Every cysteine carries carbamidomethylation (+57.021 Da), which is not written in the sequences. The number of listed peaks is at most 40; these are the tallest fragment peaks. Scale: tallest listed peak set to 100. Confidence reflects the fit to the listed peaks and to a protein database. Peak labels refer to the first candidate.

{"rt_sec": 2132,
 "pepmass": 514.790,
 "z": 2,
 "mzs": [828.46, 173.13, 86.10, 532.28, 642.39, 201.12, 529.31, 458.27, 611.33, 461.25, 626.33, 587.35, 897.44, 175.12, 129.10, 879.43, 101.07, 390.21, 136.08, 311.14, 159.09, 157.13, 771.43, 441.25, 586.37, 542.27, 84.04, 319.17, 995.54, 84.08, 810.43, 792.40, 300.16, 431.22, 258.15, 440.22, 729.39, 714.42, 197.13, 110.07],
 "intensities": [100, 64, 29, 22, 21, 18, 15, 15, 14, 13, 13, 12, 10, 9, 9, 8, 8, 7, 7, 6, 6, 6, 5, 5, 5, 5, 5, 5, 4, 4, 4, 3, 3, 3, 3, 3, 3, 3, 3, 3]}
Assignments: 84.04 -> imm(E-H2O), 86.10 -> imm(L/I), 173.13 -> a2, 175.12 -> y1, 201.12 -> b2, 258.15 -> b3, 300.16 -> GEL internal, 441.25 -> y4-NH3, 458.27 -> y4, 529.31 -> y5, 642.39 -> y6, 771.43 -> y7, 828.46 -> y8
Top candidate: TVGELAPSVR
Estimated confidence: near certain, 99%
Modified residues: none
Molecular formula: C44H77N13O15
Calculated mass: 1027.5662 Da
Bonds covered: 6 of 9
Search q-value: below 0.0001
Protein: Regulator of chromosome condensation RCC1 (TGME49_213900, A0A125YSM6)
Location: 577-586
Taxon: Toxoplasma gondii
Order not fixed by the main ion series: T1-V2, P7-V9

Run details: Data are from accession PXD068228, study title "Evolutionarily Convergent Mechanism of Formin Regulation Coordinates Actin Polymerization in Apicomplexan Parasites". The biological source of the sample is Toxoplasma gondii ME49. Sample conditions: strain: ME49; extract: in-gel tryptic digest. Cleavage enzyme: trypsin. The instrument was Orbitrap Eclipse.